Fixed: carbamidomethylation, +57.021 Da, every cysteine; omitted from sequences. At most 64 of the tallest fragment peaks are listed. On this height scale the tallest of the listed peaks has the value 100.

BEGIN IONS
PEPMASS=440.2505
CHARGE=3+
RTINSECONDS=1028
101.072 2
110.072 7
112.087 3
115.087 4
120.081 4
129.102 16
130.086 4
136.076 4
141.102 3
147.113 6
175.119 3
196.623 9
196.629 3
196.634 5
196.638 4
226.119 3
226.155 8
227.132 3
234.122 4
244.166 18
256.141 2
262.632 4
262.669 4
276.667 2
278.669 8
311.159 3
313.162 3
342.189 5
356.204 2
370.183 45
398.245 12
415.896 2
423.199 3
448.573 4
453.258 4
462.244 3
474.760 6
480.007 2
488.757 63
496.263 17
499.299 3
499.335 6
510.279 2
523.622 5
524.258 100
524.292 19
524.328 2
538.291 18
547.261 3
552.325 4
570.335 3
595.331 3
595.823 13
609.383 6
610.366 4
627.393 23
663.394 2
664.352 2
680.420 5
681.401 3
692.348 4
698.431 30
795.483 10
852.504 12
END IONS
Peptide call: (ac)-GRGGPGPAQRVPK
Probability correct: 0.99
Modifications: acetylation on the N-terminus | Monoisotopic mass: 1317.7266 Da | From protein: pre-mRNA 3' end processing protein WDR33 (WDR33, Q9C0J8) | Protein positions: 1261-1273
Fragment assignments:
524.258 b6
488.757 b10^2+
370.183 b4
698.431 y6
627.393 y5
244.166 y2
538.291 b11^2+
496.263 a6
129.102 y1-H2O
398.245 y7^2+
852.504 y8
795.483 y7
226.155 y2-H2O
147.113 y1
499.335 y4
342.189 a4
234.122 b5^2+
552.325 PAQRV internal
130.086 y1-NH3
453.258 PAQR internal
692.348 b8
262.632 b6^2+
681.401 y6-NH3
112.087 R-NH3 immonium
226.119 GPA internal
311.159 b7^2+
313.162 b3
256.141 b2
356.204 AQR internal
664.352 a8
101.072 Q immonium

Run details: organism=Homo sapiens. The sample: strain: HEK293; material: cells; fraction: 04. Cleavage enzyme: trypsin. Ions fragmented via HCD.